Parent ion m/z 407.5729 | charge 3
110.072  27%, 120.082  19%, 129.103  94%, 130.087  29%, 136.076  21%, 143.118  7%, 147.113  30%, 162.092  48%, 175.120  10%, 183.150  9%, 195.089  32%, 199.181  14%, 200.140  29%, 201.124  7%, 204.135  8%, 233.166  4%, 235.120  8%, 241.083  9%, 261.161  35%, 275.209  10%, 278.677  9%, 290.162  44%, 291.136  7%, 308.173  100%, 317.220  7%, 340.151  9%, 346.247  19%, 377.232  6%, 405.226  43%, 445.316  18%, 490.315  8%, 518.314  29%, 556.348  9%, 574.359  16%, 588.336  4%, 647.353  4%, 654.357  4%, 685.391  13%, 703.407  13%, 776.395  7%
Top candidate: HGIPLEEVAKK
Posterior probability: 0.99
Lower-ranked matches: none
Formula: C55H93N15O16
Share of listed intensity explained: 72%
Protein's organism: Homo sapiens
Neutral mass: 1219.697 Da
Matched peaks: immonium H at 110.07, y1-H2O at 129.10, y1-NH3 at 130.09, y1 at 147.11, b2 at 195.09, internal AK at 200.14, y2 at 275.21, y5-H2O(2+) at 278.68, b3-H2O at 290.16, b3 at 308.17, y3 at 346.25, a4 at 377.23, b4 at 405.23, y4 at 445.32, a5 at 490.32, b5 at 518.31, y5-H2O at 556.35, y5 at 574.36, b6 at 647.35, y6-H2O at 685.39, y6 at 703.41, b7 at 776.40

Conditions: Sample organism: Homo sapiens. Protein cleavage by trypsin. Fragment ions were generated by HCD.